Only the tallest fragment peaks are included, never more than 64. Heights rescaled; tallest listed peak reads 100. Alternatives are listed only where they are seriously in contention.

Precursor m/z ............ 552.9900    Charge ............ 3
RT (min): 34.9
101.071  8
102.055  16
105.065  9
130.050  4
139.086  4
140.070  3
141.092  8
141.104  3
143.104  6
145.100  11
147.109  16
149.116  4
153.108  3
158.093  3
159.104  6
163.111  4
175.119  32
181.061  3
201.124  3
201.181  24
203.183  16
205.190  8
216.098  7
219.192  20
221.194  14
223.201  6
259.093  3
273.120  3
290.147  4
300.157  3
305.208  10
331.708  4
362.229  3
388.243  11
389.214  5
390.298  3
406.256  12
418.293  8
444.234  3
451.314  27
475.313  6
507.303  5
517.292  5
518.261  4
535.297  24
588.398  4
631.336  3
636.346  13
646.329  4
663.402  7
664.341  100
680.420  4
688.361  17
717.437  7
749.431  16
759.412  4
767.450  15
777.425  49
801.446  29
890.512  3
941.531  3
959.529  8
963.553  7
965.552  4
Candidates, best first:
#1 (itraq8)-TEELISQTK(itraq8): near certain
Modified residues: an iTRAQ 8-plex tag on the N-terminus and an iTRAQ 8-plex tag on K9
Matched intensity: 49%
Backbone bonds with an ion: 7 of 8
Order not shown by the fragments: Q7-T8
Fragment assignments:
imm. Q 101.071
imm. E 102.055
SQ internal 216.098
cleaved tag 305.208
y3-H2O^2 331.708
b1 406.256
y1 451.314
a2 507.303
b2-H2O 517.292
b2 535.297
a3 636.346
b3-H2O 646.329
b3 664.341
y3 680.420
y4-H2O 749.431
b4-H2O 759.412
y4 767.450
b4 777.425
b5 890.512
b6-H2O 959.529

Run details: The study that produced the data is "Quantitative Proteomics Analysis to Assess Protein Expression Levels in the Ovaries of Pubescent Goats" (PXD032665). Sample: Capra hircus. Recorded for this sample: strain: Anhui white goat; material: ovary; itraq mix: prepubertal and pubertal ovaries. Peptides were produced with trypsin as the protease. Spectra from Q Exactive HF.